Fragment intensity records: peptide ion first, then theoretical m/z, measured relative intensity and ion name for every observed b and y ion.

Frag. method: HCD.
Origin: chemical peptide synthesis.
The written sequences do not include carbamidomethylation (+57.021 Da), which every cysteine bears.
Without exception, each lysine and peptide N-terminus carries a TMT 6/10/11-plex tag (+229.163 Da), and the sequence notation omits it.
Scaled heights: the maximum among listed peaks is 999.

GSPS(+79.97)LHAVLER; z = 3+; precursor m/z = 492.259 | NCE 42
- pk 175.119 589 = y1
- pk 287.192 120 = b1
- pk 304.162 80 = y2
- pk 362.709 160 = y6^2
- pk 374.224 759 = b2
- pk 417.246 270 = y3
- pk 471.276 30 = b3
- pk 516.314 480 = y4
- pk 587.351 999 = y5
- pk 724.410 160 = y6
- pk 837.494 10 = y7

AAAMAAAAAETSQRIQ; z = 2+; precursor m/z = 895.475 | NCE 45
- pk 147.076 180 = y1
- pk 260.160 80 = y2
- pk 301.207 939 = b1
- pk 372.244 999 = b2
- pk 416.262 60 = y3
- pk 443.282 939 = b3
- pk 544.320 50 = y4
- pk 574.322 589 = b4
- pk 631.352 40 = y5
- pk 645.359 599 = b5
- pk 716.396 420 = b6
- pk 732.400 110 = y6
- pk 745.375 10 = y15^2
- pk 787.433 240 = b7
- pk 858.471 130 = b8
- pk 861.442 10 = y7
- pk 929.508 60 = b9
- pk 932.480 20 = y8
- pk 1003.517 10 = y9
- pk 1058.550 20 = b10
- pk 1074.554 30 = y10
- pk 1145.591 20 = y11
- pk 1216.628 30 = y12
- pk 1347.669 20 = y13

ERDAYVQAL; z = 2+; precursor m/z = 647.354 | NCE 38
- pk 132.102 170 = y1
- pk 203.139 120 = y2
- pk 331.198 30 = y3
- pk 351.193 70 = b4^2
- pk 359.213 30 = b1
- pk 432.724 270 = b5^2
- pk 482.258 290 = b6^2
- pk 515.314 20 = b2
- pk 546.288 999 = b7^2
- pk 581.806 230 = b8^2
- pk 630.341 70 = b3
- pk 701.378 30 = b4
- pk 864.441 140 = b5
- pk 963.510 150 = b6
- pk 1091.568 70 = b7
- pk 1162.605 10 = b8

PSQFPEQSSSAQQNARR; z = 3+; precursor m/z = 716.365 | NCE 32
- pk 175.119 430 = y1
- pk 201.632 20 = y3^2
- pk 258.654 20 = y4^2
- pk 322.683 30 = y5^2
- pk 386.712 20 = y6^2
- pk 402.257 20 = y3
- pk 414.255 150 = b2
- pk 422.231 50 = y7^2
- pk 465.747 40 = y8^2
- pk 509.263 50 = y9^2
- pk 516.300 20 = y4
- pk 542.314 779 = b3
- pk 552.779 40 = y10^2
- pk 616.808 160 = y11^2
- pk 644.359 50 = y5
- pk 681.329 20 = y12^2
- pk 689.382 999 = b4
- pk 729.856 220 = y13^2
- pk 772.417 30 = y6
- pk 786.435 20 = b5
- pk 803.390 110 = y14^2
- pk 843.454 40 = y7
- pk 867.419 30 = y15^2
- pk 910.935 60 = y16^2
- pk 915.477 330 = b6
- pk 986.987 230 = b16^2
- pk 1017.518 50 = y9
- pk 1043.536 70 = b7
- pk 1104.550 60 = y10
- pk 1130.568 30 = b8
- pk 1217.600 30 = b9
- pk 1232.609 30 = y11
- pk 1304.632 30 = b10
- pk 1361.652 10 = y12
- pk 1375.669 20 = b11
- pk 1458.704 60 = y13
- pk 1816.866 20 = b15

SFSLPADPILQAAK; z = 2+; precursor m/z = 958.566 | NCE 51
- pk 317.202 999 = b1
- pk 376.276 220 = y1
- pk 447.313 140 = y2
- pk 464.271 689 = b2
- pk 518.350 100 = y3
- pk 551.303 799 = b3
- pk 664.387 200 = b4
- pk 759.493 20 = y5
- pk 761.440 10 = b5
- pk 832.477 20 = b6
- pk 947.504 60 = b7

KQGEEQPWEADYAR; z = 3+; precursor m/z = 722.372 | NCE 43
- pk 175.119 609 = y1
- pk 246.156 110 = y2
- pk 294.218 100 = b1^2
- pk 358.247 90 = b2^2
- pk 386.758 100 = b3^2
- pk 409.219 999 = y3
- pk 451.279 430 = b4^2
- pk 515.800 420 = b5^2
- pk 524.246 60 = y4
- pk 579.830 509 = b6^2
- pk 587.428 110 = b1
- pk 595.283 260 = y5
- pk 628.356 50 = b7^2
- pk 715.487 30 = b2
- pk 721.396 40 = b8^2
- pk 724.326 150 = y6
- pk 772.508 20 = b3
- pk 785.917 20 = b9^2
- pk 878.949 20 = b11^2
- pk 901.551 60 = b4
- pk 910.405 130 = y7
- pk 1007.458 200 = y8
- pk 1030.593 80 = b5
- pk 1135.517 30 = y9
- pk 1158.652 50 = b6
- pk 1264.559 20 = y10
- pk 1450.623 20 = y12